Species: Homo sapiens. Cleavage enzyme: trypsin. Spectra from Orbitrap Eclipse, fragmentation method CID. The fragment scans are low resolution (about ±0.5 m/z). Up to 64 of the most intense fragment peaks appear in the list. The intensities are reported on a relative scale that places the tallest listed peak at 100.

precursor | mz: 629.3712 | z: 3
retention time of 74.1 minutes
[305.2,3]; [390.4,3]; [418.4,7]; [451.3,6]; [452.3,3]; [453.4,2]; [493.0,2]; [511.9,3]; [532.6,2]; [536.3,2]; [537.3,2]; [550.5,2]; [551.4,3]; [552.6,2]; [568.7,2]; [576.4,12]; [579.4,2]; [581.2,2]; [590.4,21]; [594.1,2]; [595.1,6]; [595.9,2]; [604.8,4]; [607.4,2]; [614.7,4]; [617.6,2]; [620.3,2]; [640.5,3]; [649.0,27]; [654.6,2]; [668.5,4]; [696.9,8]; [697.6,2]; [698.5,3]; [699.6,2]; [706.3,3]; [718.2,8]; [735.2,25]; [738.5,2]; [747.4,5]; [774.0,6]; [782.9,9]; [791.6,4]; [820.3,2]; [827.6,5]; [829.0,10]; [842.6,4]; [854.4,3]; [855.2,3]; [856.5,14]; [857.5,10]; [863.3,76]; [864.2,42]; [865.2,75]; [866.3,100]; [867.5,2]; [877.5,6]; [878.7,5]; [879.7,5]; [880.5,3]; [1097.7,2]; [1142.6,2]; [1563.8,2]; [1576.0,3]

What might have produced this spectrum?
[TMTpro]-IGDK[TMTpro]EGALTAFR 99%

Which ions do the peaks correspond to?
y5 607.4
y9^2 649.0
y10^2 706.3
b1 418.4
b3 590.4
b4^2 511.9
b5^2 576.4
b6^2 604.8
b8^2 696.9
b9^2 747.4
b10^2 782.9
b11^2 856.5
b9-18^2 738.5
b10-18^2 774.0
y7 or y11^2 735.2

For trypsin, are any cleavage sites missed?
No cut occurred after K4, so the count is 1.

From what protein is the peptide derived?
26S proteasome non-ATPase regulatory subunit 6 (PSMD6, Q15008), residues 114 to 125.